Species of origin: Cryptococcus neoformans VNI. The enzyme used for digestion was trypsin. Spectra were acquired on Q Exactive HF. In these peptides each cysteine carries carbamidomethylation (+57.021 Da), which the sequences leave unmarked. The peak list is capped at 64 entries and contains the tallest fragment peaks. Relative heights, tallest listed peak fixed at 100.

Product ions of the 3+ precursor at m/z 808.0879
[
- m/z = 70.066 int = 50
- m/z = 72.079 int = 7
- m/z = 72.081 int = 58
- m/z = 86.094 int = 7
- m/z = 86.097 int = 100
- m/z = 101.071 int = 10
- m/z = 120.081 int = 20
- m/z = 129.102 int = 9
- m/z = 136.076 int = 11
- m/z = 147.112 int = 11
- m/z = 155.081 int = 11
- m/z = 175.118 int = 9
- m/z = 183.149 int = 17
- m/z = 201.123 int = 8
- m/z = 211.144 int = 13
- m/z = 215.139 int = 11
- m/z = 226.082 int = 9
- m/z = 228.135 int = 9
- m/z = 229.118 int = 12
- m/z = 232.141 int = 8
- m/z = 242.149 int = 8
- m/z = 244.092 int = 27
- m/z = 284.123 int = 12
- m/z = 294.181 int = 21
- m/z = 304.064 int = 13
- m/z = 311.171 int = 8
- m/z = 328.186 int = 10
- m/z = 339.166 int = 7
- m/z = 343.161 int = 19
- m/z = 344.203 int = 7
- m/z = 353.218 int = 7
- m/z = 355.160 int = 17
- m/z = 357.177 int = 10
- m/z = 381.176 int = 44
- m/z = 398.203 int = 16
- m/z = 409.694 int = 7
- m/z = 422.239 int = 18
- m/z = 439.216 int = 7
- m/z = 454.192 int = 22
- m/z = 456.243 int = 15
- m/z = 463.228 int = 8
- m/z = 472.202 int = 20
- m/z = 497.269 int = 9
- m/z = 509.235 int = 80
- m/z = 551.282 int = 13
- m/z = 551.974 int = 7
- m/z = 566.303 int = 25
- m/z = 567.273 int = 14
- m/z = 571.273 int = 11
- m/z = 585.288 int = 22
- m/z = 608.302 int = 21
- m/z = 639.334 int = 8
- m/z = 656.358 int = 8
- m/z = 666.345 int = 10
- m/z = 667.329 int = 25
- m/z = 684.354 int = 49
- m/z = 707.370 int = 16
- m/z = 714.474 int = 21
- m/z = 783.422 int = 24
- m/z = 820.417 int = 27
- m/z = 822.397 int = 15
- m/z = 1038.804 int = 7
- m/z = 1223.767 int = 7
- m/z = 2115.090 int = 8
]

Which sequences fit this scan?
ENIDLVVPGPEQPLVDGVEGAFK (0.98)

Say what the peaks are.
imm(P) 70.066; imm(V) 72.081; imm(L/I) 86.097; imm(Q) 101.071; imm(F) 120.081; y1-H2O 129.102; y1 147.112; int PG 155.081; int PL-CO 183.149; int ID-CO 201.123; int PL 211.144; b2-H2O 226.082; int NI 228.135; int ID 229.118; b2 244.092; int GPE 284.123; y2 294.181; int DLV 328.186; b3-H2O 339.166; int NID 343.161; int VVPG 353.218; int PEQ 355.160; b3 357.177; int PGPE 381.176; y4 422.239; b4-H2O 454.192; int NIDL 456.243; b4 472.202; int PGPEQ 509.235; y5 551.282; y11^2 566.303; b5-H2O 567.273; b5 585.288; a6 656.358; b6-H2O 666.345; b6-NH3 667.329; b6 684.354; y7 707.370; b7 783.422; y16^2 820.417; y8 822.397

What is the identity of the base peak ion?
m/z 86.097: imm(L/I), the immonium ion of leucine or isoleucine.

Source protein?
Bifunctional purine biosynthetic protein ADE5,7 (ADE57, J9VYP5), residues 80 to 102.

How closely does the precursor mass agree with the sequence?
The mass error is -0.4 ppm, as the calculated m/z is 808.0882.